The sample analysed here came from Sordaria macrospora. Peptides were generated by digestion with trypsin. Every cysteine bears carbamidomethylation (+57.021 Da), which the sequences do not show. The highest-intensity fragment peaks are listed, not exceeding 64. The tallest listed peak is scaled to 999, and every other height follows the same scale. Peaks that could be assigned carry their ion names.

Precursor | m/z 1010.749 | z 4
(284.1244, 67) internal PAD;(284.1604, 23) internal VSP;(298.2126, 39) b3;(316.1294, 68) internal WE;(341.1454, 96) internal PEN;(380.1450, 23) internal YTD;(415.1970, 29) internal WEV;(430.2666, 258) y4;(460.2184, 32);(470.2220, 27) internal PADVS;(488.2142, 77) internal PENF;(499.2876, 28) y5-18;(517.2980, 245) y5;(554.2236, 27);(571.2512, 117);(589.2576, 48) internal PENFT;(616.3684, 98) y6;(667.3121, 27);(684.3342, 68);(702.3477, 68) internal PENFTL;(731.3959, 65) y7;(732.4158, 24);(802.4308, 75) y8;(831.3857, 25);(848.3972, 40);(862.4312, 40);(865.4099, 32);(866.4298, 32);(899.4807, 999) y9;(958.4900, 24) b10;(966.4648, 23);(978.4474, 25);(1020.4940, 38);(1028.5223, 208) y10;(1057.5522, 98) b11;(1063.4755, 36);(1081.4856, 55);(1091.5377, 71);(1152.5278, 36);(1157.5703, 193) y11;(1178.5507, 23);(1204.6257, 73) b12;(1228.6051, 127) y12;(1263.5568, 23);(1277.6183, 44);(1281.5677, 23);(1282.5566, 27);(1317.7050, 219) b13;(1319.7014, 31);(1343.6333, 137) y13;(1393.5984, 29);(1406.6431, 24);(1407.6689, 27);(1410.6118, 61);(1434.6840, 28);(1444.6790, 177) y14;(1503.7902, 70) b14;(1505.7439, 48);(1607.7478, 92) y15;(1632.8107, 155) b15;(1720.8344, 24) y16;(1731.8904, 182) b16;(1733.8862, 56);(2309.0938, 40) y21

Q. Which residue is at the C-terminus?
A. Lysine [K].

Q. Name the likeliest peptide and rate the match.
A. LIASASDDGKVFIWEVPENFTLYTDAEEPADVSPVSK - firm

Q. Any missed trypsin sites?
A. 1, namely after K10.

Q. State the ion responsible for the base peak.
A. m/z 899.4807: y9, the last 9 residues (PADVSPVSK), charge 1+.

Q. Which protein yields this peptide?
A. Coronin (SMACR_02227, A0A8S8ZN49), residues 96 to 132.

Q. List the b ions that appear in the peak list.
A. b3, b10, b11, b12, b13, b14, b15 and b16.